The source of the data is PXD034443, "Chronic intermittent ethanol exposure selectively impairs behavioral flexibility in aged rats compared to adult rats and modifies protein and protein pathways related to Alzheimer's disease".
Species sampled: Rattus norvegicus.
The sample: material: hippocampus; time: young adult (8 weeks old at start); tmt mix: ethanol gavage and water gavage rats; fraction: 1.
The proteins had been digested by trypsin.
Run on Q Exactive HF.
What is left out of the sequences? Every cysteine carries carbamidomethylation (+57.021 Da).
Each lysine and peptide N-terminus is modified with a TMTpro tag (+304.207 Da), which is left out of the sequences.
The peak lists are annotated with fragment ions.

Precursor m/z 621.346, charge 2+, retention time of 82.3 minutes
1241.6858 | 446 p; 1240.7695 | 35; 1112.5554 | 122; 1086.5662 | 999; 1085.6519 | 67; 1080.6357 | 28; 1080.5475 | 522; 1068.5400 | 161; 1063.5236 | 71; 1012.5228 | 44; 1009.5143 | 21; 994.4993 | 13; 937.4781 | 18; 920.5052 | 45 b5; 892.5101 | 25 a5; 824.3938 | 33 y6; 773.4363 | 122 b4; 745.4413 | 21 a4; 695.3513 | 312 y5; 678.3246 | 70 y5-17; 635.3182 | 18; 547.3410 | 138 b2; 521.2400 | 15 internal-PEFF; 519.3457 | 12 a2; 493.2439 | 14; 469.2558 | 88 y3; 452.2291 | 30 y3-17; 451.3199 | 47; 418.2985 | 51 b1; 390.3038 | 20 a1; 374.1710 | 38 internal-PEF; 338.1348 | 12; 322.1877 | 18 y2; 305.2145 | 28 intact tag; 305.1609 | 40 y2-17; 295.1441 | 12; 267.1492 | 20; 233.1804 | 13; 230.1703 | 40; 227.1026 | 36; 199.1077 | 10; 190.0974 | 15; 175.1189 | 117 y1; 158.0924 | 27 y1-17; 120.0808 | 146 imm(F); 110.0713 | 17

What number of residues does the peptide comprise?
It has 7 residues.

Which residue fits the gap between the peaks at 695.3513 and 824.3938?
Observed 129.0425, residue mass 129.0426, matched to glutamate (E).

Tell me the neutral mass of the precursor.
1240.677 Da, where the mass equals 2 times (m/z − 1.00728).

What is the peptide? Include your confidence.
* LEPEFFR: very strong